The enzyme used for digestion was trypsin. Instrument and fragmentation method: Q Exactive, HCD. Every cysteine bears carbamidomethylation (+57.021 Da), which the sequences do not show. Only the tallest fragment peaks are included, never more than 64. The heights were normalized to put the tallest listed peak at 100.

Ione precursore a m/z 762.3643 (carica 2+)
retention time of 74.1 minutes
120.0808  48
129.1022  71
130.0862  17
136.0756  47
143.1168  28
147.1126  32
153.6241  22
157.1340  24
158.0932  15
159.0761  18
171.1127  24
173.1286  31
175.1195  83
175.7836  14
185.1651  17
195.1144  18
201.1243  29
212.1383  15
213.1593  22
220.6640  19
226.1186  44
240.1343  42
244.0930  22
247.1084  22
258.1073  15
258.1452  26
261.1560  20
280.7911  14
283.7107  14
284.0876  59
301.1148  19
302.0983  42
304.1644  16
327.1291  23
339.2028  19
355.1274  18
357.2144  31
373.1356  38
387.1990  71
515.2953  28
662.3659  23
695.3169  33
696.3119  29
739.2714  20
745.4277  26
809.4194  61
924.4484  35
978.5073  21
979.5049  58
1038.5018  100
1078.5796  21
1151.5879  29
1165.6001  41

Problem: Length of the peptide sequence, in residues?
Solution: Peptide length = 13 residues.

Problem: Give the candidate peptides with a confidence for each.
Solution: EGDAINDFFKPDR
Confidence in the match: probable, 90%
Could also be: -

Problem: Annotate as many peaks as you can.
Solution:
120.0808	Imm-F
158.0932	y1-NH3
159.0761	a2
175.1195	y1
244.0930	internal GDA
284.0876	b3-H2O
302.0983	b3
355.1274	b4-H2O
373.1356	b4
387.1990	y3
515.2953	y4
662.3659	y5
924.4484	y7
1038.5018	y8
1151.5879	y9